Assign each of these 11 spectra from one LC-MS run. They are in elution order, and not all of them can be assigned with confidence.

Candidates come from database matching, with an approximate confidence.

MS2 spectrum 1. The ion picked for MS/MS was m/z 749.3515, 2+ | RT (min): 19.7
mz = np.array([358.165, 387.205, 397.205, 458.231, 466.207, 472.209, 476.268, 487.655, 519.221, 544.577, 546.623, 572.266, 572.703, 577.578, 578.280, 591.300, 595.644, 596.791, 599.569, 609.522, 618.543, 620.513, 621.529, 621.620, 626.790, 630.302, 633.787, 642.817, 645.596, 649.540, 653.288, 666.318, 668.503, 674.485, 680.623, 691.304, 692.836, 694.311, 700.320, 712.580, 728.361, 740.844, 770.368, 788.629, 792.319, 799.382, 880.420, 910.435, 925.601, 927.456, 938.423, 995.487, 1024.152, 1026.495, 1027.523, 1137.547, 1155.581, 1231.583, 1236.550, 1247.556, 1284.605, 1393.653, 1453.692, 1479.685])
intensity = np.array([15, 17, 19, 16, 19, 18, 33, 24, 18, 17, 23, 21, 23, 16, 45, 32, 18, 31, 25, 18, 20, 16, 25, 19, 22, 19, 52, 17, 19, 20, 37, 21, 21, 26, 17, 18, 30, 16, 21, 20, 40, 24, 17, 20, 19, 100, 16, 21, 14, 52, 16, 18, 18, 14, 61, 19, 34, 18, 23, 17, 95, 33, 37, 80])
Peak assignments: {"476.268": "y4", "591.300": "y5", "728.361": "y6", "799.382": "y7", "927.456": "y8", "1155.581": "y10", "578.280": "y10²⁺", "1284.605": "y11", "642.817": "y11²⁺", "472.209": "b4", "770.368": "b7", "910.435": "y8-NH3", "1137.547": "y10-H2O", "740.844": "p-NH3²⁺"}
Putative peptide: NVEEVQAHN[+0.9840]TIDK
Estimated confidence: 80%
Measured neutral mass: 1496.688 Da

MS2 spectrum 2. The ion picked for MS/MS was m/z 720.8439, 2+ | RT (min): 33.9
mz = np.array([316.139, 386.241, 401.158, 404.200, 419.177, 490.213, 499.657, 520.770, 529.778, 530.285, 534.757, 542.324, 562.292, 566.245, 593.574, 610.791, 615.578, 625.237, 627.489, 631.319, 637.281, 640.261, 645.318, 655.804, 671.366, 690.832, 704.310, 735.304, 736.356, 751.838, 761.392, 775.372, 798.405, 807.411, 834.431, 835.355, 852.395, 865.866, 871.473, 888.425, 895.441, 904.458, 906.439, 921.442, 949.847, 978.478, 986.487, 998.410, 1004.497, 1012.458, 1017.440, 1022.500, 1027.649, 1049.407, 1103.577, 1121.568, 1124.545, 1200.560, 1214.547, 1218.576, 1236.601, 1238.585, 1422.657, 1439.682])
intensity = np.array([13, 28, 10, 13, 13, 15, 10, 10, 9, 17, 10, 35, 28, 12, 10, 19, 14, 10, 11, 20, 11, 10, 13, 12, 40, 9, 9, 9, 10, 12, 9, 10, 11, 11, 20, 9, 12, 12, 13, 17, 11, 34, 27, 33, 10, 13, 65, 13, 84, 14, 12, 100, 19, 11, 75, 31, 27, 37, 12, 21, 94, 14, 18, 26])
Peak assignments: {"419.177": "y4", "998.410": "y9", "386.241": "b4", "542.324": "b6", "671.366": "b7", "834.431": "b8", "921.442": "b9", "1022.500": "b10", "1121.568": "b11", "1236.601": "b12", "401.158": "y4-H2O", "904.458": "b9-NH3", "1004.497": "b10-H2O", "1103.577": "b11-H2O", "1218.576": "b12-H2O", "645.318": "b13-H2O²⁺"}
Putative peptide: KASVGVEYSTVDAD
Estimated confidence: 99%
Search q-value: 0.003 | Measured neutral mass: 1439.673 Da

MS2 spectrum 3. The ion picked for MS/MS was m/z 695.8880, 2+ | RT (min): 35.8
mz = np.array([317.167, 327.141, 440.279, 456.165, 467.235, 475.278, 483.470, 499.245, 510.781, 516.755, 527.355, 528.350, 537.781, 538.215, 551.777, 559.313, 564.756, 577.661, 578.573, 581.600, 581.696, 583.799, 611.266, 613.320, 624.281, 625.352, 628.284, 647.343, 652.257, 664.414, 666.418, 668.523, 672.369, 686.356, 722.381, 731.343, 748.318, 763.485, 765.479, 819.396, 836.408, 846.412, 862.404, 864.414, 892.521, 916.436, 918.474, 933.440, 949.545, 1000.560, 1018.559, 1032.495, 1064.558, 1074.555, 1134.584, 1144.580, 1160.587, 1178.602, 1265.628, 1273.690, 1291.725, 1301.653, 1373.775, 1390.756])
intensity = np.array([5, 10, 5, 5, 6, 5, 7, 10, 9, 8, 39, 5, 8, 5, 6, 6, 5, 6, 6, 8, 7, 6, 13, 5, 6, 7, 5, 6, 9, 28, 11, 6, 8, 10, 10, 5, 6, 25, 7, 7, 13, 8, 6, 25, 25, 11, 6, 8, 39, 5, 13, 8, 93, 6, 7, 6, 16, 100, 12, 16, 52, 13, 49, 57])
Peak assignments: {"527.355": "y5", "664.414": "y6", "763.485": "y7", "892.521": "y8", "949.545": "y9", "475.278": "y9²⁺", "1064.558": "y10", "1178.602": "y11", "1291.725": "y12", "499.245": "b5", "628.284": "b6", "864.414": "b8", "1074.555": "b10", "537.781": "b10²⁺", "1160.587": "y11-H2O", "1273.690": "y12-H2O", "611.266": "b6-NH3", "846.412": "b8-H2O", "1390.756": "p"}
Putative peptide: VLNN[+0.9840]GEVHPLAVK
Estimated confidence: 98%
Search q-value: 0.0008 | Measured neutral mass: 1389.761 Da

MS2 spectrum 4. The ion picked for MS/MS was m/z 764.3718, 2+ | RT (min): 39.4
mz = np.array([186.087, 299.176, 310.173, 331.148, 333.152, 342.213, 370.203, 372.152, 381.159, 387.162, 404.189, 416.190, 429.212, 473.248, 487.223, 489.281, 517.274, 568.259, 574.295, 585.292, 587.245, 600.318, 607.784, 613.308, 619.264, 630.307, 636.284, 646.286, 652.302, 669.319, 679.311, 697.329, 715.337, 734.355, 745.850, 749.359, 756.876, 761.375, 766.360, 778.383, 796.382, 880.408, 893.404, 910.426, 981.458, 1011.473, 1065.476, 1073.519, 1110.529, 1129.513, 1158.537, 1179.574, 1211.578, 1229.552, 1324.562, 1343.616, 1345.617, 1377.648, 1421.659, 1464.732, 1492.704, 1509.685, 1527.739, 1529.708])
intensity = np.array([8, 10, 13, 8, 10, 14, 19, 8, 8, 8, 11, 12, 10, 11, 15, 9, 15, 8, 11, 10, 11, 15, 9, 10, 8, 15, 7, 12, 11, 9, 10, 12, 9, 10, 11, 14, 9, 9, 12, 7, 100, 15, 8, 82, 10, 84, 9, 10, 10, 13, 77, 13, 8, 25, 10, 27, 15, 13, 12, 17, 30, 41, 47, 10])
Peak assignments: {"310.173": "y2", "796.382": "y7", "910.426": "y8", "1011.473": "y9", "1158.537": "y10", "1343.616": "y12", "299.176": "b3", "370.203": "b4", "517.274": "b5", "778.383": "y7-H2O", "893.404": "y8-NH3", "1211.578": "y11-H2O", "600.318": "b6-H2O", "715.337": "b7-NH3", "342.213": "a4", "489.281": "a5", "1527.739": "p", "186.087": "NA internal", "333.152": "NAF internal"}
Putative peptide: ALNAFTNPSTNSYK
Estimated confidence: 75%
Measured neutral mass: 1526.729 Da

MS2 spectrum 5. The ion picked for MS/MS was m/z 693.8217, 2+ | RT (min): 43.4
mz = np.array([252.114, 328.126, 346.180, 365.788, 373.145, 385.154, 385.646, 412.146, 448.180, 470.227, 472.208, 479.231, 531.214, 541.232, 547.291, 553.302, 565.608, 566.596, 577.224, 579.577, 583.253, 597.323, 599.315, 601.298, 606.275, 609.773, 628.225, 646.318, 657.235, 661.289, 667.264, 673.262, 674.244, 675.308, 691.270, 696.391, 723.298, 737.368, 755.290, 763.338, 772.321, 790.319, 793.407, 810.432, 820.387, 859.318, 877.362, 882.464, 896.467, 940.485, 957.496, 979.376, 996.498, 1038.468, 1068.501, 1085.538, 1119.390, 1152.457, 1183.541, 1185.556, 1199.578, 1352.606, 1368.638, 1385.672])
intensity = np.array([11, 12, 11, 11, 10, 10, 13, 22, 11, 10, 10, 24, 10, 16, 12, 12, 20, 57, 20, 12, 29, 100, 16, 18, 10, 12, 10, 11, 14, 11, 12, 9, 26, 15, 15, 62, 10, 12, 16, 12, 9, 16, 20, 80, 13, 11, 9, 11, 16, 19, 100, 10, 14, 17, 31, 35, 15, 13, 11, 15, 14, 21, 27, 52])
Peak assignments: {"597.323": "y5", "696.391": "y6", "810.432": "y7", "957.496": "y8", "577.224": "b5", "691.270": "b6", "877.362": "b8", "793.407": "y7-NH3", "940.485": "y8-NH3", "412.146": "b4-H2O", "673.262": "b6-H2O", "674.244": "b6-NH3", "772.321": "b7-H2O", "448.180": "GDQF internal"}
Putative peptide: EGDQFNVSYTVK
Estimated confidence: 90%
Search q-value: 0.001 | Measured neutral mass: 1385.629 Da

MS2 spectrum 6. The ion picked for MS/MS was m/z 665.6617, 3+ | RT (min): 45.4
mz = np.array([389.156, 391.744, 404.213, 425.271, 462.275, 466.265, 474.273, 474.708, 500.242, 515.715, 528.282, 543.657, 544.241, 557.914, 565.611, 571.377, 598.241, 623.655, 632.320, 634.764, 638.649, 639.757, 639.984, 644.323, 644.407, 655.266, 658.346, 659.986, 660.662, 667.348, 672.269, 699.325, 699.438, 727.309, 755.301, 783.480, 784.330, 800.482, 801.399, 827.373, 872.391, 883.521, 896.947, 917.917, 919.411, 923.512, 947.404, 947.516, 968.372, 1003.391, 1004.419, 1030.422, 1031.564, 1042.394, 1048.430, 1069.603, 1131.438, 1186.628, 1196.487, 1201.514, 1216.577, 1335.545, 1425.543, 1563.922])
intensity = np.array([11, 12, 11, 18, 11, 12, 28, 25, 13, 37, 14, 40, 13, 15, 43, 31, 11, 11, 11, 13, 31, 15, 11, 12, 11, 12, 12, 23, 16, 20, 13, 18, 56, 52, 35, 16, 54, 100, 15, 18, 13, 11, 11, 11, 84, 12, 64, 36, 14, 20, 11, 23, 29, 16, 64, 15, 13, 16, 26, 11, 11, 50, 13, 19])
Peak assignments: {"571.377": "y5", "699.438": "y7", "800.482": "y8", "947.516": "y9", "727.309": "b6", "784.330": "b7", "947.404": "b8", "1048.430": "b9", "598.241": "b10²⁺", "391.744": "y8-H2O²⁺", "883.521": "y9-CH4SO", "1030.422": "b9-H2O", "515.715": "b9-H2O²⁺", "639.757": "b11-H2O²⁺", "1335.545": "b12-H2O", "644.323": "p-CH4SO³⁺", "659.986": "p-NH3³⁺", "425.271": "PTII internal"}
Putative peptide: FADH[+57.0215]QAGYTM[+15.9949]TGAPTIIK
Estimated confidence: 15%
Other contenders: [+57.0215]-FADHQAGYTM[+15.9949]TGAPTIIK, 10%
Too few site-determining ions to place the modification firmly.
Measured neutral mass: 1993.963 Da

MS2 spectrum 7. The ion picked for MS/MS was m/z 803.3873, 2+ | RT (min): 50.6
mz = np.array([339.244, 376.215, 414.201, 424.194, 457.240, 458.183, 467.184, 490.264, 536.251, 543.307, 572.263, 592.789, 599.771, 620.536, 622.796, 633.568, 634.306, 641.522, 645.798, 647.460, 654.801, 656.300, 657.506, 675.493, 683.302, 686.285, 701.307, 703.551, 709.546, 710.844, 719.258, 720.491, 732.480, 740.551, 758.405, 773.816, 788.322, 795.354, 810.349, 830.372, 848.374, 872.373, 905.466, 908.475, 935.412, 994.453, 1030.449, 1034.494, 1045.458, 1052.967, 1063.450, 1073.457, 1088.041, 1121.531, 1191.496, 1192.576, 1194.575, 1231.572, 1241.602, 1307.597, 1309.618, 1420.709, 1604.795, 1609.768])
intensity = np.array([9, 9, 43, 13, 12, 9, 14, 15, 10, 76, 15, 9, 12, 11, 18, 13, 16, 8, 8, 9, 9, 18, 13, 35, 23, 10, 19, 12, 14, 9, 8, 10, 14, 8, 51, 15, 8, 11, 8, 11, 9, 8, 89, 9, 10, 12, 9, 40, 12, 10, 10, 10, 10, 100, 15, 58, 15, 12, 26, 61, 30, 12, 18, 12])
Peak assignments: {"543.307": "y5", "758.405": "y7", "905.466": "y8", "1034.494": "y9", "1121.531": "y10", "1192.576": "y11", "1307.597": "y12", "1420.709": "y13", "710.844": "y13²⁺", "414.201": "b4", "572.263": "b6", "701.307": "b7", "848.374": "b8", "935.412": "b9", "1063.450": "b10", "1231.572": "b12", "645.798": "y12-NH3²⁺", "683.302": "b7-H2O", "830.372": "b8-H2O", "1045.458": "b10-H2O"}
Putative peptide: [+57.0215]-GAIDASEFSQPAIDK
Estimated confidence: 65%
Measured neutral mass: 1604.760 Da

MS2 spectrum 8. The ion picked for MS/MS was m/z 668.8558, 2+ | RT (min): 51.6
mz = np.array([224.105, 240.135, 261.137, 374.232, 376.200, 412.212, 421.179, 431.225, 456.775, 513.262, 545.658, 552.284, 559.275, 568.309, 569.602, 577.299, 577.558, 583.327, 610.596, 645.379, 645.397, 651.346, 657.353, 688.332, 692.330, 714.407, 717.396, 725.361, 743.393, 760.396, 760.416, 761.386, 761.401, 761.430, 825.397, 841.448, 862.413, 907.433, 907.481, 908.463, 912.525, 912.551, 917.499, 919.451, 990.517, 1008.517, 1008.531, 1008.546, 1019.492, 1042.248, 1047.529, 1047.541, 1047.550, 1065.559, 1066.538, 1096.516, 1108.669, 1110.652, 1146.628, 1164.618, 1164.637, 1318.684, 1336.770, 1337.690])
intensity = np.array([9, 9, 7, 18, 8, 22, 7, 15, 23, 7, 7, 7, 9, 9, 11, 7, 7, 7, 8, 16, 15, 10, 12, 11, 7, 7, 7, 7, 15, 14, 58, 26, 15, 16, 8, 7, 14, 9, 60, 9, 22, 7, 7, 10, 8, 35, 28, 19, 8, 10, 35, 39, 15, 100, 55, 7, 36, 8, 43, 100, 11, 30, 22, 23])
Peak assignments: {"645.397": "y7", "760.416": "y8", "907.481": "y9", "1008.531": "y10", "1065.559": "y11", "1164.618": "y12", "577.299": "b6", "692.330": "b7", "743.393": "y8-NH3", "990.517": "y10-H2O", "1047.550": "y11-H2O", "1146.628": "y12-H2O", "412.212": "b5-H2O"}
Putative peptide: TAVGTFN[+0.9840]GTLAGVK
Estimated confidence: 90%
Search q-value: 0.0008 | Measured neutral mass: 1335.697 Da

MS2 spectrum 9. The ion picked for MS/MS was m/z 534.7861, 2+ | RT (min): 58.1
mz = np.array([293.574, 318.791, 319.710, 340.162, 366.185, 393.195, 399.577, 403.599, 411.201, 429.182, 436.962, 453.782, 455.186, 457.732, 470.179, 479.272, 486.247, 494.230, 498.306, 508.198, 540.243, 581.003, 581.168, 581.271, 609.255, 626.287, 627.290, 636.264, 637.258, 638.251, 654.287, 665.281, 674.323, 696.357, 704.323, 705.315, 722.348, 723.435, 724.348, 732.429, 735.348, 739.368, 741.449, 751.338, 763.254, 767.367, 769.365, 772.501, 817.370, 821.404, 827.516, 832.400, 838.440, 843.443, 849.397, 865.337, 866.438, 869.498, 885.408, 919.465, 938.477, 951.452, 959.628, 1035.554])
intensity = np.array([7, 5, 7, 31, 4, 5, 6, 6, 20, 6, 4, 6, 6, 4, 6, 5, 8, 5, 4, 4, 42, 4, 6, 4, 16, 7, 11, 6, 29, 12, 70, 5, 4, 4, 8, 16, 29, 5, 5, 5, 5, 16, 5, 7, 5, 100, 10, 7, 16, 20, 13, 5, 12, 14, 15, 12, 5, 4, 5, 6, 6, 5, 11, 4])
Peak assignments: {"340.162": "b3", "411.201": "b4", "540.243": "b5", "654.287": "b6", "767.367": "b7", "866.438": "b8", "637.258": "b6-NH3", "919.465": "b9-H2O", "626.287": "a6", "838.440": "a8"}
Putative peptide: [+57.0215]-GPQAENIVAL
Estimated confidence: 75%
Measured neutral mass: 1067.558 Da

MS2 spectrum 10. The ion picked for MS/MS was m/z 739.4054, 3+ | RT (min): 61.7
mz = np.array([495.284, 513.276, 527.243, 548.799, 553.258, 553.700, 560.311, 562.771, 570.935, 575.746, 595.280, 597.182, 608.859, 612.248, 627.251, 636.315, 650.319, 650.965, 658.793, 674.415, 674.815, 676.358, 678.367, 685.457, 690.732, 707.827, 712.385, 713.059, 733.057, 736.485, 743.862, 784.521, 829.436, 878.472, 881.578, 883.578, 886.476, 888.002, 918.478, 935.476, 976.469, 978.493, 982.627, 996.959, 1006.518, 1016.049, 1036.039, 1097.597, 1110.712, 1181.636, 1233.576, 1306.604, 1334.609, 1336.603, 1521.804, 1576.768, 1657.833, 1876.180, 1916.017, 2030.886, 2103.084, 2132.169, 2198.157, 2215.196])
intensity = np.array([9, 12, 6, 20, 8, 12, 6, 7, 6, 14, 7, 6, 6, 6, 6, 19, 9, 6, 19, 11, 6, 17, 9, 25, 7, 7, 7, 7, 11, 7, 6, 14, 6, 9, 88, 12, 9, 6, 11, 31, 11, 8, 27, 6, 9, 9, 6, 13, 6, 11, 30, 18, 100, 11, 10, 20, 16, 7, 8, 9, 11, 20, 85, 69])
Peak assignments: {"878.472": "y7", "935.476": "y8", "1006.518": "y9", "560.311": "y10²⁺", "513.276": "b10²⁺", "548.799": "b11²⁺", "918.478": "y8-NH3", "1521.804": "b16-H2O", "733.057": "p-H2O³⁺", "2215.196": "p"}
Putative peptide: RVNVM[+15.9949]PLGAAALAGTTYPIQR selected as M+1
Estimated confidence: 60%
Measured neutral mass: 2215.194 Da (M+1 peak)

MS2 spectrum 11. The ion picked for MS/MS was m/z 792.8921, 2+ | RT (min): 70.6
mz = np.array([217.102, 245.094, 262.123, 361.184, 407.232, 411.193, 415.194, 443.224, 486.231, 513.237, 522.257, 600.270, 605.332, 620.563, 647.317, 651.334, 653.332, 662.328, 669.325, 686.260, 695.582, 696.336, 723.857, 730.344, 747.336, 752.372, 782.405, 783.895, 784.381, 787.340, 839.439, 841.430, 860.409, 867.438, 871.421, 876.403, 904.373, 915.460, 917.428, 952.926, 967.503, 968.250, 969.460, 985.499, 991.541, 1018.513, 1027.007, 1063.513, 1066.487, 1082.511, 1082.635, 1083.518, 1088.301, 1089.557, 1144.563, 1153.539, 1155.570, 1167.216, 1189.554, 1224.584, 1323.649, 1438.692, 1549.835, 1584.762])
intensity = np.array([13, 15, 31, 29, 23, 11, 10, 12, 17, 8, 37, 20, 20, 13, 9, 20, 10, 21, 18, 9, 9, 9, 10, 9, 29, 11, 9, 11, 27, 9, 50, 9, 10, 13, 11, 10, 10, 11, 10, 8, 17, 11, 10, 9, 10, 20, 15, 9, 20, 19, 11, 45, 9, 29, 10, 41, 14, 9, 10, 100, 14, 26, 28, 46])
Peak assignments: {"407.232": "y3", "522.257": "y4", "669.325": "y5", "782.405": "y6", "839.439": "y7", "967.503": "y8", "1082.511": "y9", "1153.539": "y10", "1224.584": "y11", "1323.649": "y12", "662.328": "y12²⁺", "361.184": "b3", "1063.513": "b10", "1018.513": "y9-CH4SO", "1089.557": "y10-CH4SO", "653.332": "y12-H2O²⁺", "245.094": "b2-NH3", "415.194": "b4-NH3", "486.231": "b5-NH3", "600.270": "b6-H2O", "784.381": "p-NH3²⁺", "1584.762": "p"}
Putative peptide: FNVAAN[+0.9840]QGLFDLM[+15.9949]K
Estimated confidence: 65%
Other contenders: FNVAANQ[+0.9840]GLFDLM[+15.9949]K, 35%
Too few site-determining ions to place the modification firmly.
Measured neutral mass: 1583.770 Da

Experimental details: The digesting enzyme was trypsin. The instrument in this experiment was timsTOF Pro.